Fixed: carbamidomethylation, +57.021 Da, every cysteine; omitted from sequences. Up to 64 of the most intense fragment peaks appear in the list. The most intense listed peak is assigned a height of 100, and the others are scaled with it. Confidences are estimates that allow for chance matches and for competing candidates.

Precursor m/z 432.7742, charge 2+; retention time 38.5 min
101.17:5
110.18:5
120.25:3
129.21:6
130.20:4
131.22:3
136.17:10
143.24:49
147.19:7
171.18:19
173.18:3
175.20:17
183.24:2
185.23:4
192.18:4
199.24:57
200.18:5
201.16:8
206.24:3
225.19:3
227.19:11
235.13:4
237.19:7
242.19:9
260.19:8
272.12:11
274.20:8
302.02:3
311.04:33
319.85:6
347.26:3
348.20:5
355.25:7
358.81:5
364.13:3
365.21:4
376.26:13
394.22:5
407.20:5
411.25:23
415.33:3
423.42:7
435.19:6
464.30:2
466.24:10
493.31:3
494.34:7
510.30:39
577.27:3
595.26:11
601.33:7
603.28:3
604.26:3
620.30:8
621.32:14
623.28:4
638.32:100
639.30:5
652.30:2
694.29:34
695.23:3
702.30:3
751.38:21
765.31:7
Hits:
#1 IIQVHVR 99%
Modified residues: none
Molecular formula: C39H69N13O9
Error: -0.3 ppm
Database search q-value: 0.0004
What each peak is:
m/z 638.32: y5
m/z 199.24: a2
m/z 510.30: y4
m/z 411.25: y3
m/z 751.38: y6
m/z 175.20: y1
m/z 621.32: y5-NH3
m/z 376.26: y6 2+
m/z 227.19: b2
m/z 274.20: y2
m/z 355.25: b3
m/z 110.18: H immonium
m/z 394.22: y3-NH3
m/z 639.30: y5 M+1
m/z 493.31: y4-NH3

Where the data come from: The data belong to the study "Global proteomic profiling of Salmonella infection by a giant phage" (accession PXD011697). The sample was taken from Salmonella phage SPN3US. The sample: material: cells; medium: M9CA medium with glucose. Proteins were subjected to digestion with trypsin. The instrument in this experiment was Orbitrap Fusion Lumos. Expect fragment mass errors of up to 0.5 m/z.